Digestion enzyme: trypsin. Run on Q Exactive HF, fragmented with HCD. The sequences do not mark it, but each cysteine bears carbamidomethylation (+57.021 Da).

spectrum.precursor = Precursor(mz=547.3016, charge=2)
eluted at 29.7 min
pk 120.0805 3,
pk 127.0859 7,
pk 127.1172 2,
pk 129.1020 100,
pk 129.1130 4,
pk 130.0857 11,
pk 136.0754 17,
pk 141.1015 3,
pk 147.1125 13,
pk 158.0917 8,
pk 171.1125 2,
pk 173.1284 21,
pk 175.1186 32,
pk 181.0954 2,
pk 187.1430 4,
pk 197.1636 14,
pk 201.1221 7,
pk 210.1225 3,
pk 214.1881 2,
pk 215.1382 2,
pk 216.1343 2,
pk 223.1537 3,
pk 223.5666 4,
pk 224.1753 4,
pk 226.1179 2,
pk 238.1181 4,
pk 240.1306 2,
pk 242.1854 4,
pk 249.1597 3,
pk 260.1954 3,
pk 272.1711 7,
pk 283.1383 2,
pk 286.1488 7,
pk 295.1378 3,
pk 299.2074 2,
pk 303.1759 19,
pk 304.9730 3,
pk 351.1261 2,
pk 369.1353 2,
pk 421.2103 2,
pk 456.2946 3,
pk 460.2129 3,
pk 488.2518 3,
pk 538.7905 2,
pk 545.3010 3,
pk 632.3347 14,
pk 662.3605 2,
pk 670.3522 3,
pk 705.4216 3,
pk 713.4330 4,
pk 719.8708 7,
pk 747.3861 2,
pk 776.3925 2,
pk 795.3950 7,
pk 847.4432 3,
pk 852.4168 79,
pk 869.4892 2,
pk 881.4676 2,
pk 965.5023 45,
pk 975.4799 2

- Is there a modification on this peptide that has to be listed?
  No, none.

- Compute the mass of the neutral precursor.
  That works out to 1092.589 Da: (m/z − 1.00728) × 2.

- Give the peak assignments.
  129.1130 Imm-R | 136.0754 Imm-Y | 158.0917 y1-NH3 | 171.1125 int. LG | 173.1284 int. SL-CO | 175.1186 y1 | 201.1221 int. SL | 214.1881 a2 | 224.1753 b2-H2O | 242.1854 b2 | 286.1488 y2-NH3 | 299.2074 b3 | 303.1759 y2 | 538.7905 prec-NH3(2+) | 545.3010 y4 | 632.3347 y5 | 795.3950 y6 | 852.4168 y7 | 965.5023 y8

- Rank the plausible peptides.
  1. KLGYSLEQR 99%

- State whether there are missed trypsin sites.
  1; cleavage was missed after K1.

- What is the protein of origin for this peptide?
  Histone PARylation factor 1 (Hpf1, Q8CFE2), residues 198 to 206.

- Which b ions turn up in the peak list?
  b2 and b3.

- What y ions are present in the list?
  y1, y2, y4, y5, y6, y7 and y8.